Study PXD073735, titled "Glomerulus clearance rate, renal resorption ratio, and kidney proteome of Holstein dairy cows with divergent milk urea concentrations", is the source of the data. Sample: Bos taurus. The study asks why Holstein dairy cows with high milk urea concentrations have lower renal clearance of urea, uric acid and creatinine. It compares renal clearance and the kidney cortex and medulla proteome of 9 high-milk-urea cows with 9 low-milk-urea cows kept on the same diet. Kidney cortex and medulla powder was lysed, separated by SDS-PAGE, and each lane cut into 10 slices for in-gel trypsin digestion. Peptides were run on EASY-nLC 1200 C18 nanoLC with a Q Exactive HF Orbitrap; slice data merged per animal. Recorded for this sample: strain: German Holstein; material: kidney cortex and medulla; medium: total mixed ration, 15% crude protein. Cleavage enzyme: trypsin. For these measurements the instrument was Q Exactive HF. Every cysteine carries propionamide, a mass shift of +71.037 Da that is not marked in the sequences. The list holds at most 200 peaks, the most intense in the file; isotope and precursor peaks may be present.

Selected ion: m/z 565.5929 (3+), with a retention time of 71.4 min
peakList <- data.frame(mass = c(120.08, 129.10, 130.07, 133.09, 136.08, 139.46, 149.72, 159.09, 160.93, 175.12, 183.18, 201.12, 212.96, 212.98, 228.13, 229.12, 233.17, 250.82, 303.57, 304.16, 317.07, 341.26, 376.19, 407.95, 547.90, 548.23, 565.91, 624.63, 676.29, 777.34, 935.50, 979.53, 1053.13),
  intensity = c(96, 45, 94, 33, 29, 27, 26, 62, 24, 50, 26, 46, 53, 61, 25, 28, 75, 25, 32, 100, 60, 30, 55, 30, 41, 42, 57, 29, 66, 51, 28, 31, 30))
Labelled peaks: 175.12 y1, 304.16 y2, 548.23 y4, 676.29 y5, 777.34 y6, 376.19 b3, 233.17 a2, 201.12 int(DL-CO), 229.12 int(DL), 120.08 immonium F, 159.09 immonium W
Peptide candidates: {"IFDLQDWTQEDER": 0.98}
Modified residues: none | Calculated monoisotopic mass: 1693.7584 Da | Mass error: -0.9 ppm | Intensity explained: 44% | Bonds covered: 6 of 12 | Protein: Succinate--CoA ligase [ADP-forming] subunit beta, mitochondrial (SUCLA2, Q148D5) | Position in protein: 288-300 | Species: Bos taurus | Neutral mass: 1693.757 Da | Order not shown by the fragments: I1-D3, L4-W7, E10-D11